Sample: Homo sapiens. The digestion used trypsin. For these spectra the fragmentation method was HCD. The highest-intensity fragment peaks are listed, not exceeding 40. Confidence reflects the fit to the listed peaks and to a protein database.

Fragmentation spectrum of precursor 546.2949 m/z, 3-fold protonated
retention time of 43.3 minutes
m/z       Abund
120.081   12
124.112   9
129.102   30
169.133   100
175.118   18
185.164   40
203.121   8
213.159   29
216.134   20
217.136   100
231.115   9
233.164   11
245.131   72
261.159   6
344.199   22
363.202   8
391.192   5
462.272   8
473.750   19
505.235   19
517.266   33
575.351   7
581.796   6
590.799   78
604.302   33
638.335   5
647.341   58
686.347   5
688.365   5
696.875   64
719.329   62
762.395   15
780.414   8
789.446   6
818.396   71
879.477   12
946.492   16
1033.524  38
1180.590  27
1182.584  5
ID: LMVIFSKVDVNTDR (0.99)
Modified residues: none | Elemental formula: C72H121N19O22S | Calculated mass: 1635.8654 Da | Mass error: -1.6 ppm | Explained intensity: 83% | Taxon: Homo sapiens | Measured neutral mass: 1635.863 Da
Peak assignments: y1 175.118 | y3 391.192 | y4 505.235 | y5 604.302 | y6 719.329 | y7 818.396 | y8 946.492 | y8²⁺ 473.750 | y9 1033.524 | y9²⁺ 517.266 | y10 1180.590 | y10²⁺ 590.799 | y11²⁺ 647.341 | y12²⁺ 696.875 | y13²⁺ 762.395 | b2 245.131 | b3 344.199 | y10-H2O²⁺ 581.796 | y11-H2O²⁺ 638.335 | y12-NH3²⁺ 688.365 | a2 217.136 | int(VI-CO) 185.164 | int(MV-CO) 203.121 | int(VI) 213.159 | int(SK) 216.134 | int(MV) 231.115 | int(IF-CO) 233.164 | int(IF) 261.159 | int(FSK) 363.202 | int(FSKV) 462.272 | immonium F 120.081